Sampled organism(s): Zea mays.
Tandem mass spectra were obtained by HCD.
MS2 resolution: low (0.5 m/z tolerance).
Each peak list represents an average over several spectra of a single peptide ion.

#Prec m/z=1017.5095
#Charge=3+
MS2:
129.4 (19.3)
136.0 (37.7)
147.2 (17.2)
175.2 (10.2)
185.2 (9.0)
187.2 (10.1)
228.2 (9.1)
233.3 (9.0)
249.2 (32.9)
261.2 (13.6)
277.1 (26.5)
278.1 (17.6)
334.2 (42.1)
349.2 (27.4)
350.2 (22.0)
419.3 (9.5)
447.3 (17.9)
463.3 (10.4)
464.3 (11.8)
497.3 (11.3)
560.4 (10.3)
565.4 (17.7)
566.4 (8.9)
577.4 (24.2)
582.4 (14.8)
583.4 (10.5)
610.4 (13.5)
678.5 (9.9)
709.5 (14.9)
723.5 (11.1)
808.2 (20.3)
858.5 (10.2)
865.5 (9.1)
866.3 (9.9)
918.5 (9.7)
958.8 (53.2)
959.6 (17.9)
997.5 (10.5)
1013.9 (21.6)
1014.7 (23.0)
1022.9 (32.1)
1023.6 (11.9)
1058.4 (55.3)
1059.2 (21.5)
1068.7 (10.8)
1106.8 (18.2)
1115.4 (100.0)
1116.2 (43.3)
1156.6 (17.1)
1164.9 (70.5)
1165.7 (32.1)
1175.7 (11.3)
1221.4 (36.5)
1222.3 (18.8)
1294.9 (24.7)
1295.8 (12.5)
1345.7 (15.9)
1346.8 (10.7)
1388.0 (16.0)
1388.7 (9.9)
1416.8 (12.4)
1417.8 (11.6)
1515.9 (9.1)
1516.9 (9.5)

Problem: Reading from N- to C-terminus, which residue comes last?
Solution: Lysine [K].

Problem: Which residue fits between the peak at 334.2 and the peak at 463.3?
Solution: The distance between the peaks is 129.1, which fits the residue mass of glutamate (E), 129.0.

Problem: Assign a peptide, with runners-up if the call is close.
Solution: {"LYGEFLVNAQGEDVVAGIRTPEDLDAMK": "secure, 99%"}

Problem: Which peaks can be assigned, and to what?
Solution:
Y immonium: 136.0
y1+: 147.2
y3++: 175.2
a2+: 249.2
y2-NH3+: 261.2
b2+: 277.1
b3+: 334.2
y3+: 349.2
y4-NH3+: 447.3
b4+: 463.3
y4+: 464.3
y5-NH3+: 560.4
y5+: 577.4
a5+: 582.4
b5+: 610.4
b6+: 723.5
y15++: 808.2
y16++: 865.5
y8+: 918.5
y18++: 958.8
y19++: 1022.9
y20++: 1058.4
y21++: 1115.4
y22++: 1164.9
y10+: 1175.7
y23++: 1221.4
y24++: 1294.9
y12+: 1345.7
y12+ isotope: 1346.8
y26++: 1388.0
y13+: 1416.8
y13+ isotope: 1417.8
y14+: 1515.9
y14+ isotope: 1516.9

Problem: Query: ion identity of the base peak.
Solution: The signal at m/z 1115.4 corresponds to y21++, namely the last 21 residues (NAQGEDVVAGIRTPEDLDAMK), charge 2+.

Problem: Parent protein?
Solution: Pyruvate, phosphate dikinase 1, chloroplastic (PPDK1, P11155), residues 342 to 369; the same sequence is also encoded elsewhere (other genes: 1).

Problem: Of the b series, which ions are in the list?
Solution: b2, b3, b4, b5 and b6.